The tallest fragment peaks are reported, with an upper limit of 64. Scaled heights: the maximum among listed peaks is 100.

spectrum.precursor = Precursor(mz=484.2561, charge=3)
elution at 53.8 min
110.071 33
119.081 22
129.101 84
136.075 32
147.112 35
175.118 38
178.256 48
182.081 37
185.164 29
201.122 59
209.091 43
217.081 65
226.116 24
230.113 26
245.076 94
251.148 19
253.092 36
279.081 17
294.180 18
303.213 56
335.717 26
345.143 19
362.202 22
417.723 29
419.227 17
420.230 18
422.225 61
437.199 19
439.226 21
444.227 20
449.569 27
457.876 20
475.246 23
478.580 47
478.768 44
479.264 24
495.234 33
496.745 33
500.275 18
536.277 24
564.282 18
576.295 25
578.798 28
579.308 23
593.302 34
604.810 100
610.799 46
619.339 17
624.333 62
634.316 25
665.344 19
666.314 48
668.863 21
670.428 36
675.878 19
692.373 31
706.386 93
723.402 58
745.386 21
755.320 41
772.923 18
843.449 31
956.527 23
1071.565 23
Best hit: NKHDLHLRPGTY
Reliability: 99%
Monoisotopic mass: 1449.7477 Da
Mass error: -0.8 ppm
Backbone bonds with an ion: 9 of 11
Measured neutral mass: 1449.746 Da
Fragment annotation: 110.071 is immonium H, 136.075 is immonium Y, 182.081 is y1, 226.116 is b2-NH3, 422.225 is y7²⁺, 437.199 is y4, 478.580 is precursor-NH3³⁺, 478.768 is y8²⁺, 495.234 is b4, 536.277 is y9²⁺, 593.302 is y5, 604.810 is y10²⁺, 668.863 is y11²⁺, 706.386 is y6, 745.386 is b6, 843.449 is y7, 956.527 is y8, 1071.565 is y9

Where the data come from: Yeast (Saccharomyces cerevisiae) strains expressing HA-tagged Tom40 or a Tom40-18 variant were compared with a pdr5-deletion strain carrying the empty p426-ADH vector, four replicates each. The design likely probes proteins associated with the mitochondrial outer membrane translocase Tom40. Conditions of this sample: organism: Saccharomyces cerevisiae. Cleaved with trypsin. Note that fragmentation was by HCD.